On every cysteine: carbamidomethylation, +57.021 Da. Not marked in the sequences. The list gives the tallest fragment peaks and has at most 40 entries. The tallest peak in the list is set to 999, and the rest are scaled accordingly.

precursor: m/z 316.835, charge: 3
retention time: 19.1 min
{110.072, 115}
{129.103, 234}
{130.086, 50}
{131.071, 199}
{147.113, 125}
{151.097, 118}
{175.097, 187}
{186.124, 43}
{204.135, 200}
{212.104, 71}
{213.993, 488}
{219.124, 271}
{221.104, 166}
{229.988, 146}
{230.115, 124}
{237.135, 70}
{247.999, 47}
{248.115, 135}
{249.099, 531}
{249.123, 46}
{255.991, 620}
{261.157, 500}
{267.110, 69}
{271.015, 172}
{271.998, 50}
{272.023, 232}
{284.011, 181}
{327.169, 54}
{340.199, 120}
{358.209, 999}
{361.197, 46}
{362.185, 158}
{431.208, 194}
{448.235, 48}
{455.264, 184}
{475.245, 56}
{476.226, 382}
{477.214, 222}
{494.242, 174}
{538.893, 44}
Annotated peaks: 358.209 [y4]; 249.099 [b2-17]; 261.157 [y3]; 476.226 [b4-18]; 129.103 [y1-18]; 477.214 [b4-17]; 204.135 [y2]; 455.264 [y5]; 494.242 [b4]; 362.185 [b3-17]; 248.115 [b2-18]; 147.113 [y1]; 340.199 [y4-18]; 110.072 [immonium H]; 212.104 [internal PGG]; 130.086 [y1-17]; 361.197 [b3-18]; 186.124 [y2-18]
Leading candidate: QHLN[+0.9840]PPGGK (uncertain, 60%) / Q[+0.9840]HLNPPGGK (uncertain, 40%)
These differ only in where the modification sits.
From protein: Jupiter microtubule associated homolog 2 (JPT2, Q9H910)
Position in protein: 82-90

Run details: Taxon: Homo sapiens. Digestion: trypsin. Peptide fragmentation: HCD.